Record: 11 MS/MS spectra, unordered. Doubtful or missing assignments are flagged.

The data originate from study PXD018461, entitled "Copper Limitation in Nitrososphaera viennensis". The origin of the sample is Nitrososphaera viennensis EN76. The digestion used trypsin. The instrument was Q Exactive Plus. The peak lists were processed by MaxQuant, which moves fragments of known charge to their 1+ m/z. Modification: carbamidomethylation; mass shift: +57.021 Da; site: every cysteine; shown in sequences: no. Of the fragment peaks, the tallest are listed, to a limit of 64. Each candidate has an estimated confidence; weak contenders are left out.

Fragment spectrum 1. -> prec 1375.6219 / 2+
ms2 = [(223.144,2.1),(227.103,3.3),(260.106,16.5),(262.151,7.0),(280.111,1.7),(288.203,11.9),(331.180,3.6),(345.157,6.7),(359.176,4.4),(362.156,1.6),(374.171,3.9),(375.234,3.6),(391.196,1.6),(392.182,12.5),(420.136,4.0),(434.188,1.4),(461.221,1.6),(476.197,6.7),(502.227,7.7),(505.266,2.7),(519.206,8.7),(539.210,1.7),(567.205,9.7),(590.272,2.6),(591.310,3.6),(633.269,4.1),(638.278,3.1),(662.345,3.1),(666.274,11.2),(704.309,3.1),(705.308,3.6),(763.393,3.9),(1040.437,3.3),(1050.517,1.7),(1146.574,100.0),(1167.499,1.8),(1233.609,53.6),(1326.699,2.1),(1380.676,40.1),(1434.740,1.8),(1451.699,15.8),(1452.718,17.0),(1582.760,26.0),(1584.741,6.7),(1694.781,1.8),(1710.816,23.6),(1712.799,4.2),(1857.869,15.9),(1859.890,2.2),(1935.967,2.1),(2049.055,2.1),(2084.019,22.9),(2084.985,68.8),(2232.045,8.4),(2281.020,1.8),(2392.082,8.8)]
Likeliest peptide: AGMVCFPEFQMAFSPGTQTASELSR picked at isotope +1 (probable, 95%)
Calculated mass: 2748.2346 Da
Matched intensity: 62%
Protein: Putative carbon-nitrogen hydrolase (NVIE_020370, A0A060HI87)
Location: 34-58
Labelled peaks: 227.103 PE internal, 260.106 b(3), 262.151 y(2), 331.180 a(4), 359.176 b(4), 374.171 FPE internal, 375.234 y(3), 502.227 PEFQ internal, 519.206 b(5), 591.310 y(5), 633.269 PEFQM internal, 638.278 a(6), 662.345 y(6), 666.274 b(6), 704.309 PEFQMA internal, 705.308 PEFQMA internal+i, 763.393 y(7), 1146.574 y(11), 1167.499 b(10), 1233.609 y(12), 1380.676 y(13), 1451.699 y(14), 1582.760 y(15), 1710.816 y(16), 1857.869 y(17)

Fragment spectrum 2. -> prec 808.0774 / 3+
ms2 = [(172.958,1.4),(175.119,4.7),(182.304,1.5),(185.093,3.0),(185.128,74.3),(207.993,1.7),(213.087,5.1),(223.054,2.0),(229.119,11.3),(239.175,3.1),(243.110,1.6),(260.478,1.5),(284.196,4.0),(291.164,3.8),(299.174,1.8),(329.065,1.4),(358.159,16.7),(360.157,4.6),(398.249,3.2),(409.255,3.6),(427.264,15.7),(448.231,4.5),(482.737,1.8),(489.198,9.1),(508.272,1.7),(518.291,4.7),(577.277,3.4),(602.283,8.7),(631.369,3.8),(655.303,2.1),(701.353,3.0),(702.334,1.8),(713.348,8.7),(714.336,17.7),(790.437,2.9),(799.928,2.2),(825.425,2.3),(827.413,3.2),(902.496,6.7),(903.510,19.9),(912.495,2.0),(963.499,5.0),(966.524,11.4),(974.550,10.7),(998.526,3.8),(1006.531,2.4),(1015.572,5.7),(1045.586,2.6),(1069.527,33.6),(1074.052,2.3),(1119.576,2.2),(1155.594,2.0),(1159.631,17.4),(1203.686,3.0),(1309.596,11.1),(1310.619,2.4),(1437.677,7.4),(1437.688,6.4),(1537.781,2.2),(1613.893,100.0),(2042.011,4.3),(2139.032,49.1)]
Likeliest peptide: IAVPDFELVKSEEHLHELCR picked at isotope +1 (confident, 99%)
Calculated mass: 2420.2158 Da
Matched intensity: 38%
Protein: N5-carboxyaminoimidazole ribonucleotide synthase (purK, A0A060HMB6)
Location: 91-110
Labelled peaks: 175.119 y(1), 185.128 b(2), 284.196 b(3), 360.157 PDF internal, 448.231 y(3), 482.737 y(7)(2+), 489.198 PDFE internal, 577.277 y(4), 602.283 PDFEL internal, 655.303 y(10)(2+), 701.353 PDFELV internal, 713.348 y(17)(3+), 714.336 y(5), 825.425 y(13)(2+), 827.413 y(6), 966.524 b(9)-H2O, 1069.527 y(17)(2+), 1309.596 y(10), 1437.688 y(11)

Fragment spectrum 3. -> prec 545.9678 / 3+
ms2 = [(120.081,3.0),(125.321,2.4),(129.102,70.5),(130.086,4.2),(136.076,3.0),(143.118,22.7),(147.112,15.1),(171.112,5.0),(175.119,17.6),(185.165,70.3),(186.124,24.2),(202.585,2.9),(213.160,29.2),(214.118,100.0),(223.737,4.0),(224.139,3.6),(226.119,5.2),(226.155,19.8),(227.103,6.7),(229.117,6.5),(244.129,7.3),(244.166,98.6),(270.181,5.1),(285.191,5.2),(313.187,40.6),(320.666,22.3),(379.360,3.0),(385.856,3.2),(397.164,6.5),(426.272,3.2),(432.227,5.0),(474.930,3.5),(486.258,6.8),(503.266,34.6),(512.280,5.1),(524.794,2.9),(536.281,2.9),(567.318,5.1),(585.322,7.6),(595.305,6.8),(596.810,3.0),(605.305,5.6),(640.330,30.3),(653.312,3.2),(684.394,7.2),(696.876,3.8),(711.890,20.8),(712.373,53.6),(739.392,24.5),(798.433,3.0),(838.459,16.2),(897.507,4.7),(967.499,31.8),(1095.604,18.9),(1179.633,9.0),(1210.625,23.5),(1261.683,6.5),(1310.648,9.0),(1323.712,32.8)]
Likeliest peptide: [+43.0058]-GIVLDKEVVHAGMPK (probable, 85%)
Calculated mass: 1634.8814 Da
Matched intensity: 80%
Protein: Archaeal thermosome (ths5, A0A060HJE7)
Location: 223-237
Labelled peaks: 129.102 y(1)-H2O, 130.086 y(1)-NH3, 147.112 y(1), 185.165 IV-CO internal, 186.124 a(2), 213.160 IV internal, 214.118 b(2), 226.155 y(2)-H2O, 229.117 LD internal, 244.129 DK internal, 244.166 y(2), 285.191 a(3), 313.187 b(3), 320.666 y(6)(2+), 397.164 HAGM internal, 426.272 b(4), 432.227 y(4), 474.930 y(13)(3+), 486.258 LDKE internal, 503.266 y(5), 567.318 b(10)(2+), 596.810 y(11)-H2O(2+), 640.330 y(6), 696.876 b(13)(2+), 711.890 y(13)(2+), 739.392 y(7), 798.433 b(7), 838.459 y(8), 897.507 b(8), 967.499 y(9), 1095.604 y(10), 1210.625 y(11), 1261.683 b(12), 1323.712 y(12)

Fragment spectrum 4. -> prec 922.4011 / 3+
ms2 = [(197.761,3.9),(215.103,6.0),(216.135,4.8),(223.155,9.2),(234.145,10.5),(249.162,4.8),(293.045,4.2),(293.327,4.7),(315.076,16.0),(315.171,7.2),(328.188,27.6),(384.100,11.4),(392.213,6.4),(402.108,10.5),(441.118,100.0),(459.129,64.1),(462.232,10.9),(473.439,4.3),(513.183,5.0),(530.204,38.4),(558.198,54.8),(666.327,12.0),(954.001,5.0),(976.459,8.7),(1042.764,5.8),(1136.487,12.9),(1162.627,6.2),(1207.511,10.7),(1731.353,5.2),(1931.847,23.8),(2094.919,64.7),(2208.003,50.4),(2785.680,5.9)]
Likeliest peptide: CGN[-17.0265]SGVIYGKELCHACYFGFNNSK (likely, 75%)
Labelled peaks: 216.135 y(2)-H2O, 234.145 y(2), 315.076 b(3), 384.100 b(4)-H2O, 402.108 b(4), 441.118 b(5)-H2O, 459.129 b(5), 462.232 y(4), 530.204 a(6), 558.198 b(6), 666.327 y(6), 976.459 y(8), 1136.487 y(9), 1207.511 y(10), 1931.847 y(16), 2094.919 y(17), 2208.003 y(18)

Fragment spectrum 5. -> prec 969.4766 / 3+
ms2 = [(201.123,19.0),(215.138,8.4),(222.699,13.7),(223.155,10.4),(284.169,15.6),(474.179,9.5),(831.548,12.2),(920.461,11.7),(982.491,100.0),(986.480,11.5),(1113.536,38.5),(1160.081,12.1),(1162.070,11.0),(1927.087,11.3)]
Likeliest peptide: LSGEEASFIALCDGKTIMPLASSQDHK picked at isotope +1 (possible, 60%)
Labelled peaks: 201.123 b(2), 215.138 TI internal, 284.169 y(2), 982.491 y(9), 986.480 y(18)(2+), 1113.536 y(10), 1160.081 y(21)(2+)

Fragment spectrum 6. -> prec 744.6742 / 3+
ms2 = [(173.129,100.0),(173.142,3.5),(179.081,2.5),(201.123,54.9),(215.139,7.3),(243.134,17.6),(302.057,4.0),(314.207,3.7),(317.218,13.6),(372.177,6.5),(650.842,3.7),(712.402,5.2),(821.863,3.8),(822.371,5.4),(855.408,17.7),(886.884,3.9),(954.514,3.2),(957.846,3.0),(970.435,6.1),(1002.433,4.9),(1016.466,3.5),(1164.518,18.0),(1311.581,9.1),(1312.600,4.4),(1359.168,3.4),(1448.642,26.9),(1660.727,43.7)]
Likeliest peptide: TVIEEPN[+0.9840]HFGHDAFNSFNR (probable, 85%)
Calculated mass: 2231.0032 Da
Matched intensity: 86%
Protein: Large ribosomal subunit protein uL15 (rpl15p, A0A060HG71)
Location: 47-65
Labelled peaks: 173.129 a(2), 201.123 b(2), 215.139 IE-CO internal, 243.134 IE internal, 314.207 b(3), 372.177 IEE internal, 821.863 y(14)-H2O(2+), 822.371 y(14)-H2O(2+)+i, 855.408 y(7), 886.884 y(15)-NH3(2+), 970.435 y(8), 1164.518 y(10), 1311.581 y(11), 1448.642 b(13), 1660.727 y(14)

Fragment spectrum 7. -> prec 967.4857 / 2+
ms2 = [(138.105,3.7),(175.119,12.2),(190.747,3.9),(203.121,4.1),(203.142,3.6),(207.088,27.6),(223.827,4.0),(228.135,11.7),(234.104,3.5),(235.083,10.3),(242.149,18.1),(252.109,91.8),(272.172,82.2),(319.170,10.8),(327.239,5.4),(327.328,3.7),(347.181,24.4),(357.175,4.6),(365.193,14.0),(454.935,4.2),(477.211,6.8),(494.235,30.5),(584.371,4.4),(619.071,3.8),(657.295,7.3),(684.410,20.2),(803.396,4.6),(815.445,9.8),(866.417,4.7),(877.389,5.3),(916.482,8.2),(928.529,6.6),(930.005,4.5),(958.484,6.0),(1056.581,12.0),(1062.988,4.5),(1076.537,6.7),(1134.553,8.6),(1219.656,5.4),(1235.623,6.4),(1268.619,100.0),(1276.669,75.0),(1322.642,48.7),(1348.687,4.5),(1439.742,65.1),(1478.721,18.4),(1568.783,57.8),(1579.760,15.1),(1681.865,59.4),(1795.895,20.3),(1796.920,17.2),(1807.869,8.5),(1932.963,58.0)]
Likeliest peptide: HNLEYGYQLMGLIEPR picked at isotope +1 (confident, 99%)
Calculated mass: 1931.9564 Da
Matched intensity: 68%
Protein: Uncharacterized protein (NVIE_004270, A0A060HN22)
Location: 316-331
Labelled peaks: 175.119 y(1), 228.135 NL internal, 235.083 b(2)-NH3, 242.149 QL internal, 252.109 b(2), 272.172 y(2), 347.181 b(3)-H2O, 357.175 NLE internal, 365.193 b(3), 477.211 b(4)-NH3, 494.235 b(4), 657.295 b(5), 684.410 y(6), 815.445 y(7), 877.389 b(7), 928.529 y(8), 958.484 precursor-NH3(2+), 1056.581 y(9), 1219.656 y(10), 1276.669 y(11), 1439.742 y(12), 1568.783 y(13), 1681.865 y(14), 1795.895 y(15), 1932.963 precursor

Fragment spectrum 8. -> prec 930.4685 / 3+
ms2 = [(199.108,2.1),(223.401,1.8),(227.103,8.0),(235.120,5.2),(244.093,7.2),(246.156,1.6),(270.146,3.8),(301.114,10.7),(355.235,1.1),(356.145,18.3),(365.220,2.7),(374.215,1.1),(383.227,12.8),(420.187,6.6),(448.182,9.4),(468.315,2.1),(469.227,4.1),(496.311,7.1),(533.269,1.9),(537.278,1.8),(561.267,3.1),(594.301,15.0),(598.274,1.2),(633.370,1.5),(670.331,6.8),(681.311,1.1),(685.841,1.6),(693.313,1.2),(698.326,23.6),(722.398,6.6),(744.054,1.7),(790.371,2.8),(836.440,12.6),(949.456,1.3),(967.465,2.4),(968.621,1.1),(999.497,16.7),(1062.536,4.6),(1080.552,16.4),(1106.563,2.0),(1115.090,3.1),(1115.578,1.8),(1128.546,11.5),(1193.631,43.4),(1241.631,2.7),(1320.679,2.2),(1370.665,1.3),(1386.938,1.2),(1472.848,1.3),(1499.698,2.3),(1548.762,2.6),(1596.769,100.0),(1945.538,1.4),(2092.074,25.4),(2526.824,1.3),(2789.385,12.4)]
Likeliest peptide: N[+0.9840]QGFIHPATLIPEELEYNKGYQAR (probable, 85%); alternatively NQ[+0.9840]GFIHPATLIPEELEYNKGYQAR (unlikely, 15%)
Positional isomers that this scan does not fully resolve.
Calculated mass: 2788.3820 Da
Matched intensity: 94%
Protein: Fructose-1,6-bisphosphate aldolase/phosphatase (fbp, A0A060HR72)
Location: 329-352
Labelled peaks (first sequence): 199.108 PE-CO internal, 227.103 PE internal, 235.120 HP internal, 244.093 b(2), 246.156 y(2), 270.146 PAT internal, 301.114 b(3), 356.145 PEE internal, 374.215 y(3), 383.227 PATL internal, 420.187 a(4), 448.182 b(4), 469.227 IPEE internal, 496.311 PATLI internal, 533.269 a(5), 537.278 y(4), 561.267 b(5), 594.301 y(5), 598.274 PEELE internal, 670.331 a(6), 685.841 y(11)(2+), 698.326 b(6), 722.398 y(6), 790.371 y(13)-NH3(2+), 836.440 y(7), 949.456 b(9)-H2O, 967.465 b(9), 999.497 y(8), 1062.536 b(10)-H2O, 1080.552 b(10), 1106.563 y(19)-NH3(2+), 1128.546 y(9), 1193.631 b(11), 1241.631 y(10), 1370.665 y(11), 1548.762 b(14), 1596.769 y(13), 2092.074 y(18), 2789.385 precursor

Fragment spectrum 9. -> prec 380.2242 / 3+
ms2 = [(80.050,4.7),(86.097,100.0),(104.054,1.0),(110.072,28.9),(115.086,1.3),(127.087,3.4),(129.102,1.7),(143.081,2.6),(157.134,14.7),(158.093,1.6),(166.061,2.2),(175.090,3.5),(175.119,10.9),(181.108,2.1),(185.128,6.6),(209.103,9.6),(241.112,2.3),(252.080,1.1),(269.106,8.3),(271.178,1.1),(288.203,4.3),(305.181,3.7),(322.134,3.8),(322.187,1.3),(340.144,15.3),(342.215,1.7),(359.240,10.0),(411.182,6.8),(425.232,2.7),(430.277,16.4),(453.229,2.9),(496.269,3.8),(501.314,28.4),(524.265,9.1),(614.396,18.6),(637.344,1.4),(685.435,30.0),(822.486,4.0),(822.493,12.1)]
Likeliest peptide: LAMHAIAAAIR picked at isotope +1 (confident, 99%)
Calculated mass: 1136.6488 Da
Matched intensity: 93%
Protein: Proteasome subunit beta (psmB2, A0A060HI51)
Location: 175-185
Labelled peaks: 86.097 immonium L/I, 104.054 immonium M, 110.072 immonium H, 115.086 AA-CO internal, 143.081 AA internal, 157.134 a(2), 158.093 y(1)-NH3, 175.119 y(1), 181.108 HA-CO internal, 185.128 b(2), 209.103 HA internal, 241.112 MH-CO internal, 269.106 MH internal, 271.178 y(2)-NH3, 288.203 y(2), 322.187 HAI internal, 340.144 AMH internal, 342.215 y(3)-NH3, 359.240 y(3), 411.182 AMHA internal, 425.232 a(4), 430.277 y(4), 453.229 b(4), 496.269 a(5), 501.314 y(5), 524.265 b(5), 614.396 y(6), 637.344 b(6), 685.435 y(7), 822.493 y(8)

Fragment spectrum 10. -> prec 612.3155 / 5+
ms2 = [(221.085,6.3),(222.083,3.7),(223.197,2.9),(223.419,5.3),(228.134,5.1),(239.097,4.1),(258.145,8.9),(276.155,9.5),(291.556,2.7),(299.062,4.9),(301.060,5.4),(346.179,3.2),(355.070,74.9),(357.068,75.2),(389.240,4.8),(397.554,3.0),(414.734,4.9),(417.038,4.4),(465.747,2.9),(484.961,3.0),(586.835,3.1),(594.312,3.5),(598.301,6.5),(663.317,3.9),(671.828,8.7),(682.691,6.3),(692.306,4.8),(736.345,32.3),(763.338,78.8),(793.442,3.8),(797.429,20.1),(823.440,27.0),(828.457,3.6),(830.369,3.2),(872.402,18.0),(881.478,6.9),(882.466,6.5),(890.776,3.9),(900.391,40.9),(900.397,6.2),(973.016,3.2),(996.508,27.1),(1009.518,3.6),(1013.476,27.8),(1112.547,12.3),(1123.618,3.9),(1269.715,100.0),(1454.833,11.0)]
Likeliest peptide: NREEYAHIVTEEMGKPVRQSLAEIEK picked at isotope +1 (confident, 99%)
Calculated mass: 3055.5397 Da
Matched intensity: 49%
Protein: Succinate-semialdehyde dehydrogenase (gabD, A0A060HQR8)
Location: 63-88
Labelled peaks: 258.145 y(2)-H2O, 276.155 y(2), 389.240 y(3), 586.835 y(10)(2+), 598.301 b(10)-H2O(2+), 663.317 b(11)-NH3(2+), 671.828 b(11)(2+), 692.306 b(5), 736.345 b(12)(2+), 763.338 b(6), 793.442 y(14)(2+), 830.369 b(14)(2+), 872.402 a(7), 900.397 b(7), 973.016 y(17)(2+), 1013.476 b(8), 1112.547 b(9), 1269.715 y(11), 1454.833 y(13)

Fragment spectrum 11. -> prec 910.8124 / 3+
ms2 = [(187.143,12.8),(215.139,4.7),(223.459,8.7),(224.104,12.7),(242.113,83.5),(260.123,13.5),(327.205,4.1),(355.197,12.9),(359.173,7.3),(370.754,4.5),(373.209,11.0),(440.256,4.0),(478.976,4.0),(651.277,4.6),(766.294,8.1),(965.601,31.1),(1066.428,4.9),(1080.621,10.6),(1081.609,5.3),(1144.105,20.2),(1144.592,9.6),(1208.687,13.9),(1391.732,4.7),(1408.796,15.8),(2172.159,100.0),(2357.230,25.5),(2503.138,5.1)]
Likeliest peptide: ASTLADPFNYEITVQN[+0.9840]GKQHIVKR (probable, 90%)
Calculated mass: 2729.4137 Da
Matched intensity: 77%
Protein: Uncharacterized protein (NVIE_023740, A0A060HN80)
Location: 51-74
Labelled peaks: 187.143 TL-CO internal, 215.139 TL internal, 242.113 b(3)-H2O, 260.123 b(3), 355.197 b(4)-H2O, 359.173 PFN internal, 373.209 b(4), 651.277 PFNYE internal, 965.601 y(8), 1080.621 y(9), 1144.105 y(19)(2+), 1208.687 y(10), 1408.796 y(12), 2172.159 y(18)